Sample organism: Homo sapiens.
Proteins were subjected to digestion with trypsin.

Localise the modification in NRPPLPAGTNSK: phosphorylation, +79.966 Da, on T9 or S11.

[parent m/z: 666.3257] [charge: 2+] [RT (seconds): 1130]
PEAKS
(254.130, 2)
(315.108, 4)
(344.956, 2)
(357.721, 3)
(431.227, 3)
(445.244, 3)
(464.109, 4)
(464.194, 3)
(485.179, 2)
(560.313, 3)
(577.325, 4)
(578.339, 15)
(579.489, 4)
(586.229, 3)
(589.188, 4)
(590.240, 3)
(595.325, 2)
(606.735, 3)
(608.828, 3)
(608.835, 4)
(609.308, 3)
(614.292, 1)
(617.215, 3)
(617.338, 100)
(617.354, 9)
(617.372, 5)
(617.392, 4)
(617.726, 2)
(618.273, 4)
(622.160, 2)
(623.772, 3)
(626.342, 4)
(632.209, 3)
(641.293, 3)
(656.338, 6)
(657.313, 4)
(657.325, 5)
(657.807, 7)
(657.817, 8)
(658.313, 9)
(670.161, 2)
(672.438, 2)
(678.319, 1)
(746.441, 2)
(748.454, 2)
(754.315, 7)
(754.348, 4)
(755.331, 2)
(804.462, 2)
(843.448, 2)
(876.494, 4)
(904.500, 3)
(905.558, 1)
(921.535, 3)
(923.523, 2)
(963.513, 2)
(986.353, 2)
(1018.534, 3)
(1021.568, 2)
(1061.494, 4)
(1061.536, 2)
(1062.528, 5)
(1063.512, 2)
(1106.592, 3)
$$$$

The answer is S11, corresponding to NRPPLPAGTNS[Phospho]K. The evidence from b(9) at 904.500 and b(10) at 1018.534 fits S11 and not T9.

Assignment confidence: 98%
Peak assignments: 586.229 = y(5), 754.315 = y(7) +PA, 1061.494 = y(10) +PPL, 609.308 = y(11)++ +R, 578.339 = b(5), 746.441 = b(7) +PA, 904.500 = b(9) +GT, 1018.534 = b(10) +N, 431.227 = y(4)-H3PO4, 656.338 = y(7)-H3PO4, 963.513 = y(10)-H3PO4, 560.313 = y(11)-H3PO4++, 254.130 = b(2)-NH3, 617.338 = parent-H3PO4++, 657.325 = parent-H2O++, 657.817 = parent-NH3++, 658.313 = parent-NH3++ iso1